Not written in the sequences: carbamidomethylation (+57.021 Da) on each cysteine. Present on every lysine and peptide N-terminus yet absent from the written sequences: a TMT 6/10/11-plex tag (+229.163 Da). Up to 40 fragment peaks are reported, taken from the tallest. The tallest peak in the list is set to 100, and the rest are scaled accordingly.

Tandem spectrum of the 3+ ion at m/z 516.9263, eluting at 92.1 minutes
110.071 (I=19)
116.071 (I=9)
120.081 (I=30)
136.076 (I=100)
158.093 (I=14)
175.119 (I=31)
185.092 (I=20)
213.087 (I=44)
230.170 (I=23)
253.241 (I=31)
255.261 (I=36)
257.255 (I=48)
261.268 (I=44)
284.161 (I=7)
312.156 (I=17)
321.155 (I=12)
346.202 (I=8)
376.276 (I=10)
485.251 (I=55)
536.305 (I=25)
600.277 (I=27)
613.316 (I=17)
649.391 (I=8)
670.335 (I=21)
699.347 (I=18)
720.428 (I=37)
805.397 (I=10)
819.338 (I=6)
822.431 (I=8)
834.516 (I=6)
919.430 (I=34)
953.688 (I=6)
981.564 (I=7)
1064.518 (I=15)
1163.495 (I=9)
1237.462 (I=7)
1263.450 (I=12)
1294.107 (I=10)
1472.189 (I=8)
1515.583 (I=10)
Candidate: REDGYVDFYR (confident)
Chemical formula: C67[13C]4H102N17[15N]O21
Share of listed intensity explained: 47%
Protein: Fibrinogen-related protein (FREP_G1.8, E5KXF1)
Location: 98-107
Stretches of unproven order: E2-D3, G4-Y5, F8-Y9
What each peak is: 120.081 immonium F | 136.076 immonium Y | 158.093 y1-NH3 | 175.119 y1 | 230.170 intact tag | 321.155 y2-NH3 | 485.251 y3 | 600.277 y4 | 613.316 b3-NH3 | 670.335 b4-NH3 | 699.347 y5 | 919.430 y7 | 1064.518 b7 | 1163.495 y9

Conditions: Sample species: Mytilus galloprovincialis. The sample: run type: fraction series; material: gills; mixed conditions: control, solvent control (acetone) and TDCPP 10 µg/L at 7 and 28 days; extract: high pH reversed-phase peptide fraction; fraction: fraction 2. Protease: trypsin. The measurements were made on LTQ Orbitrap Elite.